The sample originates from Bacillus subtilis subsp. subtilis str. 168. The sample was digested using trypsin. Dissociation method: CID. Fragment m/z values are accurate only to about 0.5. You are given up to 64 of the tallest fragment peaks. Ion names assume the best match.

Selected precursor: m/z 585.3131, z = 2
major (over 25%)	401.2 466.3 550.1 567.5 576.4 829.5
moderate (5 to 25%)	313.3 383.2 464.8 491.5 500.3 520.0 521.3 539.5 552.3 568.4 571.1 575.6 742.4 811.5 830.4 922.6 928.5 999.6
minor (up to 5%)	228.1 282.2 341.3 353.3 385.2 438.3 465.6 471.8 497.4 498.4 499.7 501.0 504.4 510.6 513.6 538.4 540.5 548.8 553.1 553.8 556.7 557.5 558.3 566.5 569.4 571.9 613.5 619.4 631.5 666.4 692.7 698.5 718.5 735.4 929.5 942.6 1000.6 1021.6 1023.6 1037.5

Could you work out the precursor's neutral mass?
Computed: 1168.612 Da. Method: (m/z − 1.00728) × 2.

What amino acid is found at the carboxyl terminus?
Residue: lysine (K).

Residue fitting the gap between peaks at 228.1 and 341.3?
Observed 113.2, residue mass 113.1, matched to leucine or isoleucine (L/I).

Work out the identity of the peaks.
y3 +HTK	385.2
y4 +L	498.4
y5 +D	613.5
y6 +E	742.4
y7 +S	829.5
y8 +I	942.6
y9 +G	999.6
y9(2+)	500.3
b3 +GLG	228.1
b4 +I	341.3
b6 +SE	557.5
b9 +DLH	922.6
b10 +T	1023.6
y7-H2O	811.5
b6-H2O	539.5
a4	313.3
p-H2O(2+)	576.4
y7 isotope	830.4
y9 isotope	1000.6

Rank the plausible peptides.
  GLGISEDLHTK | very high